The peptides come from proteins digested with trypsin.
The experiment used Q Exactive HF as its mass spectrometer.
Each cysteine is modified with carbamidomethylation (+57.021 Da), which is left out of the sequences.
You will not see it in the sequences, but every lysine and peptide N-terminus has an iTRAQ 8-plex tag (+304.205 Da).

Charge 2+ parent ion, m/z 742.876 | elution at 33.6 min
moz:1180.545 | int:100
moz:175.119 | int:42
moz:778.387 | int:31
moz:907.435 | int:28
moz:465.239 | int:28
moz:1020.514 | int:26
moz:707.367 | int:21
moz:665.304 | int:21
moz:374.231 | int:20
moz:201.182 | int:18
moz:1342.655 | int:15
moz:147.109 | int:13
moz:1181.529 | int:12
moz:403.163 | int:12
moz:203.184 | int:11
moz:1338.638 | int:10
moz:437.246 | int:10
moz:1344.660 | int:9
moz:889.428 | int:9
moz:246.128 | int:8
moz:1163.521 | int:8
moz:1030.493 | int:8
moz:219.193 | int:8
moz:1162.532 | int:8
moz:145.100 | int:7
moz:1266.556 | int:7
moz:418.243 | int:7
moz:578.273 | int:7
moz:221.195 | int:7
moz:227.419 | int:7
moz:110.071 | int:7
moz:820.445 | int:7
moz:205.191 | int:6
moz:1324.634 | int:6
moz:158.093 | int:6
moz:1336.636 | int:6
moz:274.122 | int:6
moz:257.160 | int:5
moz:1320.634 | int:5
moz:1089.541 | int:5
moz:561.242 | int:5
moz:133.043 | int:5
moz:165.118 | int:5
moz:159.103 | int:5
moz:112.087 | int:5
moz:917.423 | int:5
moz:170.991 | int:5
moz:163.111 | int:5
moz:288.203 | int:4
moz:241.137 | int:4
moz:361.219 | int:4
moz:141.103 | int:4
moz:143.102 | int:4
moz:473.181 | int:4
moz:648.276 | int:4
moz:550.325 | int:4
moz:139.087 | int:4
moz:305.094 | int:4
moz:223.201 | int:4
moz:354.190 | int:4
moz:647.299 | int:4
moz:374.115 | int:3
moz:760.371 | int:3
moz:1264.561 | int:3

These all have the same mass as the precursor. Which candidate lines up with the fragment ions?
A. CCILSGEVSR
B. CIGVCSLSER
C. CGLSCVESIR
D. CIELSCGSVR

D, CIELSCGSVR.

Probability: 0.99
Fragment matches: immonium R-NH3 (112.087), immonium C(cam) (133.043), y(1)-NH3 (158.093), y(1) (175.119), y(2)-NH3 (257.160), y(3) (361.219), y(4) (418.243), a(1) (437.246), b(1) (465.239), a(2) (550.325), y(5)-NH3 (561.242), y(5) (578.273), y(6)-H2O (647.299), y(6)-NH3 (648.276), y(6) (665.304), b(3) (707.367), y(7)-H2O (760.371), y(7) (778.387), b(4) (820.445), y(8)-H2O (889.428), y(8) (907.435), y(9) (1020.514)